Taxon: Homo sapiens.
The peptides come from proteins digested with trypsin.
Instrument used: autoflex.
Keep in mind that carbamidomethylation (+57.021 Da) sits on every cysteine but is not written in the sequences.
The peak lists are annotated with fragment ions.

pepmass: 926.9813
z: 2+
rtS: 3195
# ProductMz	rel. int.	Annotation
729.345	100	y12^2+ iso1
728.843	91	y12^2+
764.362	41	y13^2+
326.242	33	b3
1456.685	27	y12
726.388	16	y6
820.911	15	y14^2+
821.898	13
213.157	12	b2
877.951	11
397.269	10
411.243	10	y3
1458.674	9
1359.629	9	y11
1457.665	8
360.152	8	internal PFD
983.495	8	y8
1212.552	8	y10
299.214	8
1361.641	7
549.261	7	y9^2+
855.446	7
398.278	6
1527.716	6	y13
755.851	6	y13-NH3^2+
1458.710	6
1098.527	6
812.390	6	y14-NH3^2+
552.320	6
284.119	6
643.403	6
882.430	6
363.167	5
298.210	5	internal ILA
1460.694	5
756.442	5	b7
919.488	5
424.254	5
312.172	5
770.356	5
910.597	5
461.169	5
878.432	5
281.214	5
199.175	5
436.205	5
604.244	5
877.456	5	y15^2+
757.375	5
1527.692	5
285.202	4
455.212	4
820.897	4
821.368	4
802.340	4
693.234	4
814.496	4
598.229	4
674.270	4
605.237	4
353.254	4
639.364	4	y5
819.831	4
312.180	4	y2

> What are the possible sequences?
{"VILAPFDNEQSDLVHR": 0.99}

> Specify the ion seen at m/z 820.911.
The peak at m/z 820.911 is assigned to y14^2+, which represents the last 14 residues (LAPFDNEQSDLVHR), charge 2+.

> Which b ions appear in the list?
b2, b3 and b7.

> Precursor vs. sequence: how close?
A theoretical m/z of 926.9812 puts the error at +0.1 ppm.

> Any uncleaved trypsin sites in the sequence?
Zero.